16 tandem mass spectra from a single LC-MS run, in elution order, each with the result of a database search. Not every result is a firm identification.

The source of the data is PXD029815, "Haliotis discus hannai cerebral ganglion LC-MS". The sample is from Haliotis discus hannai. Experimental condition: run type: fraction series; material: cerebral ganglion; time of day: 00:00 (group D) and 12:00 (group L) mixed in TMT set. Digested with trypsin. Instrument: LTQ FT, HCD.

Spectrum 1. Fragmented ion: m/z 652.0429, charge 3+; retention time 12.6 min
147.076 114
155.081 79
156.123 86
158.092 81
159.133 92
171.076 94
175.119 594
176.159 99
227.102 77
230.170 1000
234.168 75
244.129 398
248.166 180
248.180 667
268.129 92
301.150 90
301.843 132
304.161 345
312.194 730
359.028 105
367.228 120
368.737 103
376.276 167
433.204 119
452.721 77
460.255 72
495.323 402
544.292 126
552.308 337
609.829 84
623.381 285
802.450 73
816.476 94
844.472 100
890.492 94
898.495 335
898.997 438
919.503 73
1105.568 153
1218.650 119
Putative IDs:
1. (tmt)-KHQLLGEK(tmt)EEER, favoured
2. K(tmt)HQLLGEK(tmt)EEER, outside chance
Positional isomers that this scan does not fully resolve.
Observed mass: 1953.107 Da
Identified fragments (top candidate): y1 (175.119), y2 (304.161), y3 (433.204), y5 (919.503), y5++ (460.255), y7 (1105.568), y8 (1218.650), y8++ (609.829), b2 (495.323), b2++ (248.166), b3 (623.381), b3++ (312.194), b4++ (368.737), y1-NH3 (158.092), whole tag (230.170)

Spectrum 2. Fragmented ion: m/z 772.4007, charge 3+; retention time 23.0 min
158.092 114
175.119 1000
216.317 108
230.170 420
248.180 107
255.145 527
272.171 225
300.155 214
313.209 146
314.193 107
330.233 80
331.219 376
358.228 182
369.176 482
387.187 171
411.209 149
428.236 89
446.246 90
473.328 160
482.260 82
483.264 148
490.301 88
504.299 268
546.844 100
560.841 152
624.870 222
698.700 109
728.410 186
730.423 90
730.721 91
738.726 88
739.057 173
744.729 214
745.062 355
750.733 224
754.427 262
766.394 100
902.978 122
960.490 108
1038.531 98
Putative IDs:
1. (tmt)-QYK(tmt)EIQM(ox)QTEDDRR at M+1, secure
PTMs: a TMT 6/10/11-plex tag on the N-terminus, a TMT 6/10/11-plex tag on K3 and oxidation on M7; Theoretical neutral mass: 2313.1789 Da; Observed mass: 2314.180 Da (M+1 peak); Order taken from the database: Y2-E4, M7-D11
Identified fragments: y1 (175.119), y2 (331.219), y3 (446.246), b1 (358.228), b4++ (504.299), b5++ (560.841), b6++ (624.870), y1-NH3 (158.092), y2-H2O (313.209), y2-NH3 (314.193), y3-H2O (428.236), a1 (330.233), precursor-CH4SO+++ (750.733), precursor-NH3+++ (766.394), whole tag (230.170)

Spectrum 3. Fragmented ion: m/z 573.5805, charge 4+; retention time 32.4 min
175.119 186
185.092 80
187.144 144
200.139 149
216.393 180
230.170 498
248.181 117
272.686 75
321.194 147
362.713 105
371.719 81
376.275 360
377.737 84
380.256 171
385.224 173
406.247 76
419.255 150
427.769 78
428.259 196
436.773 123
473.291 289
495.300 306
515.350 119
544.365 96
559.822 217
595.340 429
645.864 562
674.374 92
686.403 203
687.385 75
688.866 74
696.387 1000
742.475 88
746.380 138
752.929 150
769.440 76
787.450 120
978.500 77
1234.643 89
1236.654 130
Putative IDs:
1. K(tmt)DVNTLTTAETENLRK(tmt), secure
PTMs: a TMT 6/10/11-plex tag on K1 and a TMT 6/10/11-plex tag on K16; Theoretical neutral mass: 2290.2898 Da; Mass error: +1.3 ppm; Observed mass: 2290.293 Da; Order taken from the database: K1-D2, V3-N4, T11-E12, N13-R15
Identified fragments: y1 (376.275), y4++ (380.256), y6++ (495.300), y7++ (559.822), y8++ (595.340), y9++ (645.864), y10++ (696.387), y11++ (752.929), b2 (473.291), b4 (686.403), b5 (787.450), y2-NH3 (515.350), y4-NH3 (742.475), y10-H2O++ (687.385), b5-H2O (769.440), b5-H2O++ (385.224), a3 (544.365), whole tag (230.170)

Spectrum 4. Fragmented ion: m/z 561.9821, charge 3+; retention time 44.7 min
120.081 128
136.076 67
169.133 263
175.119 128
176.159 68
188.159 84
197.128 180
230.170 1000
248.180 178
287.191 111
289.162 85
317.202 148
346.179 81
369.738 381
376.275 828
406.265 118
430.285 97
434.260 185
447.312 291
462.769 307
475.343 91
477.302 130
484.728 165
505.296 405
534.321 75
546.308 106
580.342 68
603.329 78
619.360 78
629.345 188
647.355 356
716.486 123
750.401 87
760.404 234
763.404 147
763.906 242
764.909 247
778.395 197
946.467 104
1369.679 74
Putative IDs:
1. (tmt)-SIQSDADLNIK(tmt) + a sodium ion in place of a proton (+21.982 Da) (site open), probable
Observed mass: 1682.924 Da
Identified fragments: y1 (376.275), y4 (716.486), y6++ (462.769), b1 (317.202), b2 (430.285), b5 (760.404), whole tag (230.170)

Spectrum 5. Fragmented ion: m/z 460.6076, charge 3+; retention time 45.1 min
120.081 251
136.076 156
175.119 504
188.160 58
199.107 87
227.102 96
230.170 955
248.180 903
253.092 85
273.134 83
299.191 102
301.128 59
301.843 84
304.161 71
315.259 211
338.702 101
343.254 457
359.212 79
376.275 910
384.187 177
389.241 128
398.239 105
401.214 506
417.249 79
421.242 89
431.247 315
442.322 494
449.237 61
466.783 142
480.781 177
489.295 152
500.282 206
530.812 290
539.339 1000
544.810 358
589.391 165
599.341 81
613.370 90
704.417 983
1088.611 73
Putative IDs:
1. (tmt)-IVFDHYK(tmt), secure
PTMs: a TMT 6/10/11-plex tag on the N-terminus and a TMT 6/10/11-plex tag on K7; Theoretical neutral mass: 1378.8015 Da; Mass error: -0.4 ppm; Observed mass: 1378.801 Da; Order taken from the database: none
Identified fragments: y1 (376.275), y2 (539.339), y3++ (338.702), b1 (343.254), b2 (442.322), b3 (589.391), b4 (704.417), b5++ (421.242), a1 (315.259), internal-DH (253.092), internal-HY-CO (273.134), internal-HY (301.128), F immonium (120.081), Y immonium (136.076), whole tag (230.170)

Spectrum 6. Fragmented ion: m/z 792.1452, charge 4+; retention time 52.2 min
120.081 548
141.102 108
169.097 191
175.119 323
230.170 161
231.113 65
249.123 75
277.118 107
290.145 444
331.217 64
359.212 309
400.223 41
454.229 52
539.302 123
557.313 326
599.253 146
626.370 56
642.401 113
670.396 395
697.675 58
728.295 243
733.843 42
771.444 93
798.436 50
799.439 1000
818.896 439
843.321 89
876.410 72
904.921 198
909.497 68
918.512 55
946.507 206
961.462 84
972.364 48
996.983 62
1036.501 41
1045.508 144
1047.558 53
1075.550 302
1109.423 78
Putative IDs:
1. (tmt)-EPTIEFEPALGDGLK(tmt)HEDEGHDDR at M+1, secure
PTMs: a TMT 6/10/11-plex tag on the N-terminus and a TMT 6/10/11-plex tag on K15; Theoretical neutral mass: 3163.5464 Da; Observed mass: 3164.552 Da (M+1 peak); Order taken from the database: P2-T3, G13-L14, G20-D22
Identified fragments: y1 (175.119), y2 (290.145), y5 (599.253), y6 (728.295), y7 (843.321), y8 (972.364), y9 (1109.423), y10++ (733.843), y12++ (818.896), y13++ (876.410), y14++ (904.921), y15++ (961.462), y16++ (996.983), y17++ (1045.508), b1 (359.212), b3 (557.313), b4 (670.396), b5 (799.439), b6 (946.507), b7 (1075.550), y17-H2O++ (1036.501), b3-H2O (539.302), a1 (331.217), a4 (642.401), a5 (771.444), a6 (918.512), a7 (1047.558), internal-PA-CO (141.102), internal-PA (169.097), internal-EF-CO (249.123), internal-EF (277.118), internal-PALGD (454.229), F immonium (120.081), whole tag (230.170)

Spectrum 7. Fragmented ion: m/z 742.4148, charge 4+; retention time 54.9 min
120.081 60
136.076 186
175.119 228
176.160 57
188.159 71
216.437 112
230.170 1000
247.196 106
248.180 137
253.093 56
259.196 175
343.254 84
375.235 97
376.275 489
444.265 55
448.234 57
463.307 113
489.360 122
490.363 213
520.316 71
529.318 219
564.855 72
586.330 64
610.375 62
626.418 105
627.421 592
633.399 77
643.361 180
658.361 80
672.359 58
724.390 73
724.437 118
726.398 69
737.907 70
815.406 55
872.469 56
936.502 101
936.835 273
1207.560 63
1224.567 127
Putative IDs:
1. (tmt)-LADELK(tmt)QEQENYK(tmt)NAESLR at M+1, favoured
Observed mass: 2965.630 Da (M+1 peak)
Identified fragments: y1 (175.119), y3 (375.235), b1 (343.254), b3 (529.318), b4 (658.361), b6++ (564.855), precursor-NH3++++ (737.907), Y immonium (136.076), whole tag (230.170)

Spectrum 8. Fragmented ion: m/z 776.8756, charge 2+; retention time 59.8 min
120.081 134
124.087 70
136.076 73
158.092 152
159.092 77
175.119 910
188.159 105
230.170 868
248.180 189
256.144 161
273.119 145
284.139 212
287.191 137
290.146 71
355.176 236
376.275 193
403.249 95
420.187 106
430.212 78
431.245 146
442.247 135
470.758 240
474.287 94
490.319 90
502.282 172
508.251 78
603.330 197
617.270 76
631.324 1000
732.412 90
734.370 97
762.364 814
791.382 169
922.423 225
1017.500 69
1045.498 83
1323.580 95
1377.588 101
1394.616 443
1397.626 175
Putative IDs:
1. (tmt)-GGSAEMPWAFDR, secure
PTMs: a TMT 6/10/11-plex tag on the N-terminus; Theoretical neutral mass: 1551.7343 Da; Mass error: +1.5 ppm; Observed mass: 1551.737 Da; Order taken from the database: G2-S3, P7-W8, A9-F10
Identified fragments: y1 (175.119), y2 (290.146), y4 (508.251), y6 (791.382), y7 (922.423), b1 (287.191), b3 (431.245), b4 (502.282), b5 (631.324), b6 (762.364), b8 (1045.498), y1-NH3 (158.092), y2-NH3 (273.119), y3-NH3 (420.187), a3 (403.249), a4 (474.287), a5 (603.330), a6 (734.370), a8 (1017.500), internal-PW-CO (256.144), internal-PW (284.139), internal-PWA (355.176), internal-PWAFD (617.270), F immonium (120.081), W immonium (159.092), whole tag (230.170)

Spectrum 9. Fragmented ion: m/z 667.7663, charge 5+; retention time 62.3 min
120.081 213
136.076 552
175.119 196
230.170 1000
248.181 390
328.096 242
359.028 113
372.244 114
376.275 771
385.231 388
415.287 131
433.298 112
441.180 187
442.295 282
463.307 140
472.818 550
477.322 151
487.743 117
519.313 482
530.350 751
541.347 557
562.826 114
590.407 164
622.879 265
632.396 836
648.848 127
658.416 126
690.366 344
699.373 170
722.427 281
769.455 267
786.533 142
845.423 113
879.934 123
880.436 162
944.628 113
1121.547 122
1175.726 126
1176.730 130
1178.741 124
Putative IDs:
1. (tmt)-AAFLHIQNDGTYESIAQYHGK(tmt)PGK(tmt) at M+2, secure
PTMs: a TMT 6/10/11-plex tag on the N-terminus, a TMT 6/10/11-plex tag on K21 and a TMT 6/10/11-plex tag on K24; Theoretical neutral mass: 3331.7922 Da; Observed mass: 3333.795 Da (M+2 peak); Order taken from the database: A1-A2, I6-N8, D9-G10, Y12-E13, S14-I15, A16-Q17, G20-K21
Identified fragments: y1 (376.275), y2 (433.298), y3 (530.350), y5 (944.628), y5++ (472.818), y6++ (541.347), y7++ (622.879), y9++ (722.427), b2 (372.244), b3 (519.313), b4 (632.396), b5 (769.455), b5++ (385.231), b8++ (562.826), b10++ (648.848), b11++ (699.373), b13++ (845.423), y2-H2O (415.287), b11-H2O++ (690.366), b14-H2O++ (879.934), b14-NH3++ (880.436), F immonium (120.081), Y immonium (136.076), whole tag (230.170)

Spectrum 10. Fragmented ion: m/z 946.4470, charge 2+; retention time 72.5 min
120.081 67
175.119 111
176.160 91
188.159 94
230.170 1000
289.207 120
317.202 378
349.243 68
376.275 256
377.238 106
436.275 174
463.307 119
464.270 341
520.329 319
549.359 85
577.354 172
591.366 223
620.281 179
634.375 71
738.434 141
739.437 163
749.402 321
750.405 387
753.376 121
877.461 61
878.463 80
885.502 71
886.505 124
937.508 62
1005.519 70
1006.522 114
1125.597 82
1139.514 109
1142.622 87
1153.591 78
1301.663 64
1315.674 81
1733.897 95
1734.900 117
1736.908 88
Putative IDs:
1. (tmt)-FFNN(deam)GAYIDAVC(cam)DR, favoured
Observed mass: 1890.879 Da
Identified fragments: y1 (175.119), y5 (620.281), y10 (1139.514), b1 (377.238), b4 (753.376), a1 (349.243), F immonium (120.081), whole tag (230.170)

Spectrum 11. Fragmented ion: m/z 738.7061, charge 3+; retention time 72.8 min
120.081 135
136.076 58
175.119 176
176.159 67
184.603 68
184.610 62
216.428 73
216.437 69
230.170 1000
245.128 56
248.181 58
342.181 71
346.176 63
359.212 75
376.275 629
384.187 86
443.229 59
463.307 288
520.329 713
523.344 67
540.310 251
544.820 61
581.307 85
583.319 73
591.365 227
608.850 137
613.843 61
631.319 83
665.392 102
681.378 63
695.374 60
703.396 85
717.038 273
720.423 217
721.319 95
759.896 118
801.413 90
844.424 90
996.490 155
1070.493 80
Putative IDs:
1. (tmt)-ETFK(tmt)DFYEM(ox)FPER at M+1, secure
PTMs: a TMT 6/10/11-plex tag on the N-terminus, a TMT 6/10/11-plex tag on K4 and oxidation on M9; Theoretical neutral mass: 2212.0916 Da; Observed mass: 2213.096 Da (M+1 peak); Order taken from the database: T2-D5, M9-E12
Identified fragments: y1 (175.119), b1 (359.212), b5++ (540.310), b6++ (613.843), b7++ (695.374), b8++ (759.896), y3-NH3 (384.187), y5-CH4SO (631.319), y8-CH4SO (1070.493), precursor-CH4SO+++ (717.038), F immonium (120.081), Y immonium (136.076), whole tag (230.170)

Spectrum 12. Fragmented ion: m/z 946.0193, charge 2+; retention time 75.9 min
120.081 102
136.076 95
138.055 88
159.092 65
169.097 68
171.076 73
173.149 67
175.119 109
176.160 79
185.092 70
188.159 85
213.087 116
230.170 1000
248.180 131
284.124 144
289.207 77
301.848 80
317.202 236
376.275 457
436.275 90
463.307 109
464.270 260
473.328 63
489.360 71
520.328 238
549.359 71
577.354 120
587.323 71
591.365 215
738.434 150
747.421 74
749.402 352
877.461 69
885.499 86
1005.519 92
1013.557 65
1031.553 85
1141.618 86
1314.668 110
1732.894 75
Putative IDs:
1. (tmt)-SFLGDQQFFAGSK(tmt) at M+1, probable
PTMs: a TMT 6/10/11-plex tag on the N-terminus and a TMT 6/10/11-plex tag on K13; Theoretical neutral mass: 1889.0089 Da; Observed mass: 1890.024 Da (M+1 peak); Order taken from the database: G4-D5
Identified fragments: y1 (376.275), y2 (463.307), y3 (520.328), y4 (591.365), y5 (738.434), y6 (885.499), y7 (1013.557), y8 (1141.618), b1 (317.202), b2 (464.270), b3 (577.354), b5 (749.402), b6 (877.461), b7 (1005.519), a1 (289.207), a2 (436.275), a3 (549.359), F immonium (120.081), whole tag (230.170)

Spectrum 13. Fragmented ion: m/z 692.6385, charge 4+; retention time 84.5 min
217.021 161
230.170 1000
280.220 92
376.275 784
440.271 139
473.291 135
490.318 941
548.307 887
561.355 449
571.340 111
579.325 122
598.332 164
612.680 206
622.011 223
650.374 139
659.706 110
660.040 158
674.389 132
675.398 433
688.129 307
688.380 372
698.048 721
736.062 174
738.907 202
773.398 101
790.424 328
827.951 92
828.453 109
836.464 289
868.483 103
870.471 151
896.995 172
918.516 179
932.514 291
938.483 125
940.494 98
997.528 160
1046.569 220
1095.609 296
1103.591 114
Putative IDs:
1. (tmt)-K(tmt)YETDIRELEGALDNANK(tmt) at M+1, secure
PTMs: a TMT 6/10/11-plex tag on the N-terminus, a TMT 6/10/11-plex tag on K1 and a TMT 6/10/11-plex tag on K18; Theoretical neutral mass: 2765.5168 Da; Observed mass: 2766.525 Da (M+1 peak); Order taken from the database: K1-E3, T4-D5, I6-E10
Identified fragments: y1 (376.275), y2 (490.318), y3 (561.355), y4 (675.398), y5 (790.424), y13++ (836.464), b3++ (440.271), b5 (1095.609), b5++ (548.307), b10++ (868.483), b10+++ (579.325), b11++ (896.995), b11+++ (598.332), b12++ (932.514), b12+++ (622.011), b13+++ (659.706), b14++ (1046.569), b14+++ (698.048), b15++ (1103.591), b15+++ (736.062), y2-NH3 (473.291), y5-NH3 (773.398), y13-NH3++ (827.951), b7-NH3++ (674.389), b8-NH3++ (738.907), precursor-NH3++++ (688.129), whole tag (230.170), b13+++ iso1 (660.040), precursor-NH3++++ iso1 (688.380), y13-NH3++ iso1 (828.453)

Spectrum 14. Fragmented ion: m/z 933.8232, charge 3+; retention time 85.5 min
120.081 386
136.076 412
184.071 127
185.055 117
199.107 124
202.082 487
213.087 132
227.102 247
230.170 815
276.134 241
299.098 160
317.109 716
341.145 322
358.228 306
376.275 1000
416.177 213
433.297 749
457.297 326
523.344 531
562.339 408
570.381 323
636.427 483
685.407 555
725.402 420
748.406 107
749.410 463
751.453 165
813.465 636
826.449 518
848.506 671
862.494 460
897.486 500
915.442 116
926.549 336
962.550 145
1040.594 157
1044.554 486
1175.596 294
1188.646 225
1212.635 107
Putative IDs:
1. (tmt)-QVLDQINN(deam)GYFSPENPDLFK(tmt) at M+2, probable
PTMs: a TMT 6/10/11-plex tag on the N-terminus, deamidation on N8 and a TMT 6/10/11-plex tag on K20; Theoretical neutral mass: 2796.4376 Da; Observed mass: 2798.448 Da (M+2 peak); Order taken from the database: N8-G9, Y10-S12, P13-E14
Identified fragments: y1 (376.275), y2 (523.344), y3 (636.427), y4 (751.453), y5 (848.506), y6 (962.550), y8 (1188.646), b1 (358.228), b2 (457.297), b3 (570.381), b4 (685.407), b5 (813.465), b6 (926.549), b7 (1040.594), b9 (1212.635), internal-PE-CO (199.107), internal-PD (213.087), internal-PE (227.102), internal-PEN (341.145), F immonium (120.081), Y immonium (136.076), whole tag (230.170)

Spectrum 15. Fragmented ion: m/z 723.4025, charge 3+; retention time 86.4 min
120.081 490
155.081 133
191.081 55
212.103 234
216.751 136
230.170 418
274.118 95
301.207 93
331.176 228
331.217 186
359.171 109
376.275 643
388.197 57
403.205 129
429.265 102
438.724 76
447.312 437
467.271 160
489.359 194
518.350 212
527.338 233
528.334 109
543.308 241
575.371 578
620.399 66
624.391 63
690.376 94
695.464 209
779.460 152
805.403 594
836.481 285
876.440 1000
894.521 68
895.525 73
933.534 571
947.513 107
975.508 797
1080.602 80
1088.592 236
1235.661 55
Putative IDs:
1. (tmt)-LQGPPTAFEVN(deam)YMLK(tmt) at M+1, uncertain
Observed mass: 2167.186 Da (M+1 peak)
Identified fragments: y1 (376.275), y2 (489.359), y3 (620.399), b3 (528.334), b7 (894.521), F immonium (120.081), whole tag (230.170), b7 iso1 (895.525)

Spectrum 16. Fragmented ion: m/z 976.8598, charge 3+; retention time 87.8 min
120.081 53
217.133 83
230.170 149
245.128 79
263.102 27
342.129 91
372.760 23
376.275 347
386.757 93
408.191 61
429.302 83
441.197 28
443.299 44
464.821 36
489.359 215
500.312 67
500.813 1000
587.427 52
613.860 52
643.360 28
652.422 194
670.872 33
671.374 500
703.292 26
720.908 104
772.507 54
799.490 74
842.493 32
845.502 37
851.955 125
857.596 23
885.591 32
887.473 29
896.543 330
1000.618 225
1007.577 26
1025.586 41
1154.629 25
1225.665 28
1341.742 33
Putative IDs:
1. (tmt)-K(tmt)ANIDPEDVFDAEEPFYIK(tmt) at M+1, secure
PTMs: a TMT 6/10/11-plex tag on the N-terminus, a TMT 6/10/11-plex tag on K1 and a TMT 6/10/11-plex tag on K19; Theoretical neutral mass: 2926.5573 Da; Observed mass: 2927.558 Da (M+1 peak); Order taken from the database: A2-N3, P6-E7, F10-D11
Identified fragments: y1 (376.275), y2 (489.359), y3 (652.422), y4 (799.490), y5 (896.543), y6 (1025.586), y7 (1154.629), y8 (1225.665), b1 (587.427), b3 (772.507), b3++ (386.757), b4 (885.591), b4++ (443.299), b5 (1000.618), b5++ (500.813), b7++ (613.860), b8 (1341.742), b8++ (671.374), b9++ (720.908), b11++ (851.955), b12++ (887.473), y6-H2O (1007.577), a4 (857.596), internal-PF-CO (217.133), internal-PF (245.128), internal-FD (263.102), internal-DPE (342.129), internal-PFY (408.191), internal-PEDV (441.197), internal-PEDVFD (703.292), F immonium (120.081), whole tag (230.170)